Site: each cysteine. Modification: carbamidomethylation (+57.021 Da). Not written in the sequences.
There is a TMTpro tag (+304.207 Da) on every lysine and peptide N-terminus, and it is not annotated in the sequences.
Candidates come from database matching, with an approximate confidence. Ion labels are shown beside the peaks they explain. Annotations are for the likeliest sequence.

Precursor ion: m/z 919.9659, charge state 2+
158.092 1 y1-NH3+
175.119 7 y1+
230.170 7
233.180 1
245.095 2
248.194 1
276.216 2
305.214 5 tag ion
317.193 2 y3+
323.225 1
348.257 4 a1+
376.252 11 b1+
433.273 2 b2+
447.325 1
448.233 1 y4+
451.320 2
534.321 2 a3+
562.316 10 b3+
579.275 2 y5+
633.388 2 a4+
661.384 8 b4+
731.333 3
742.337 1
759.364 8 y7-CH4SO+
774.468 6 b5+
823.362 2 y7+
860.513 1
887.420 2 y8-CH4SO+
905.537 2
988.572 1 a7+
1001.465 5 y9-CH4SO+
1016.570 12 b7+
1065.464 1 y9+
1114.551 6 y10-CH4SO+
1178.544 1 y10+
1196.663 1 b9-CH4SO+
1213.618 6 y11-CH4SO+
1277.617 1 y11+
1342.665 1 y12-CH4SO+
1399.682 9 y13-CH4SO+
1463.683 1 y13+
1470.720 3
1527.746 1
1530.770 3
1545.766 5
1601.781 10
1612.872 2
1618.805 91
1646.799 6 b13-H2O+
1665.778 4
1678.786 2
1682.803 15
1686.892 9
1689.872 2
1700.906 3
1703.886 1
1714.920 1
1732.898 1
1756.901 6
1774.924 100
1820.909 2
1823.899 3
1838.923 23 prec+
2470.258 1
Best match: AGEVLNQPM(ox)MMAAR (good, 95%)
Elemental formula: C70[13C]7H132N20[15N]2O23S3 | Monoisotopic mass: 1837.9173 Da | Precursor mass error: -0.0 ppm | Protein match: Vinculin (VCL, A0A9F2N7E9) | Residues: 890-903 | Protein's organism: Python bivittatus | Observed mass: 1837.917 Da | Order taken from the database: N6-Q7, P8-M9

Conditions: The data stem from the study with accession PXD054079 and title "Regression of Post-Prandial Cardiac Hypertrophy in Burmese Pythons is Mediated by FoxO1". The sample analysed here came from Python bivittatus. Recorded for this sample: material: heart ventricle tissue; mixed: pooled feeding timepoints (TMT multiplex). The protease here was trypsin. The peptides were measured on Q Exactive HF-X. Fragment peaks have been charge-reduced to 1+ wherever their charge could be determined.